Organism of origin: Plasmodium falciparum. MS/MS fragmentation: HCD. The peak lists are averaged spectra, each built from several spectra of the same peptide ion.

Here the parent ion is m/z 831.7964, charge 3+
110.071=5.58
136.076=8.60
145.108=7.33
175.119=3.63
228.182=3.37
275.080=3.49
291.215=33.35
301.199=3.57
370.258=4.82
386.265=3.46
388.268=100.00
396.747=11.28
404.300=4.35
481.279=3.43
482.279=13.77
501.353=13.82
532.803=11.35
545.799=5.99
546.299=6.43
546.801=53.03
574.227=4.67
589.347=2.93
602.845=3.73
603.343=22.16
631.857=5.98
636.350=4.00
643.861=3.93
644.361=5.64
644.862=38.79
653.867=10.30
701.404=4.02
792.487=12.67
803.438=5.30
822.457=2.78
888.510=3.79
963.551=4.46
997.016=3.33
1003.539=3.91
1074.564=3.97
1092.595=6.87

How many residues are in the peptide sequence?
Residue count: 18.

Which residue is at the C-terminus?
Lysine, symbol K.

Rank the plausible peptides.
[iTRAQ4plex]-K[iTRAQ4plex]FLDGNELTLADC[Carbamidomethyl]NLLPK[iTRAQ4plex]
Certainty: 0.99
Next best: -

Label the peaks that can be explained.
145.108	intact tag
275.080	int C[Carbamidomethyl]N
291.215	y1
370.258	y2-H2O
388.268	y2
396.747	b4++
482.279	b6++
501.353	y3
546.801	b7++
603.343	b8++
644.862	y10++
653.867	b9++
701.404	y11++
792.487	b4
803.438	b12++
888.510	y6
963.551	b6
997.016	b15++
1003.539	y7
1092.595	b7